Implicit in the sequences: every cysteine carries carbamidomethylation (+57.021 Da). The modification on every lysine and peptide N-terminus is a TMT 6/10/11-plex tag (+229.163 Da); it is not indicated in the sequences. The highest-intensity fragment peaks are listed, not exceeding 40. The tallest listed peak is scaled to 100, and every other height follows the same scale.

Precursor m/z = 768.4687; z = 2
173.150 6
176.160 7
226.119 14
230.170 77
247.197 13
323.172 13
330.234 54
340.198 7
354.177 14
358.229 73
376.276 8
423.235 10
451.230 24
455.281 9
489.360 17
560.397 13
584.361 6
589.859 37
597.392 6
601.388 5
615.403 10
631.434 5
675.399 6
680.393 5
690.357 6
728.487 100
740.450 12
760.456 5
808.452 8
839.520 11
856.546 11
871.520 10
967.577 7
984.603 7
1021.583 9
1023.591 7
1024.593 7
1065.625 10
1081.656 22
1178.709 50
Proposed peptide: QPPQQPAAKI
Confidence: 99%
Monoisotopic mass: 1534.9237 Da
Precursor mass error: -0.6 ppm
Share of listed intensity explained: 80%
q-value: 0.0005
Order not fixed by the main ion series: K9-I10
Fragment matches:
mz,ion
226.119,PQ internal
230.170,intact tag
323.172,PPQ internal
330.234,a1+
354.177,PQQ internal
358.229,b1+
451.230,PPQQ internal
455.281,b2+
489.360,y2+
560.397,y3+
589.859,y9++
597.392,PAAK internal
631.434,y4+
680.393,b4+
728.487,y5+
808.452,b5+
839.520,y6-NH3+
856.546,y6+
967.577,y7-NH3+
984.603,y7+
1081.656,y8+
1178.709,y9+

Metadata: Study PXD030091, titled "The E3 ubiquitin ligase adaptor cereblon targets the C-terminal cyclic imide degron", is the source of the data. Species listed for the study: Homo sapiens and Bos taurus. The study maps C-terminal cyclic imide post-translational modifications in proteins and tests whether the E3 ligase adaptor cereblon recognises them as degrons. Proteomes of tissues (red blood cells, bovine lens) and human cell lines were profiled by TMT-labelled quantitative proteomics to see how cereblon regulates these modifications globally. Sample conditions: strain: HEK293T; material: cells. Peptides were produced with trypsin as the protease. Data were collected with HCD fragmentation on Orbitrap Fusion Lumos.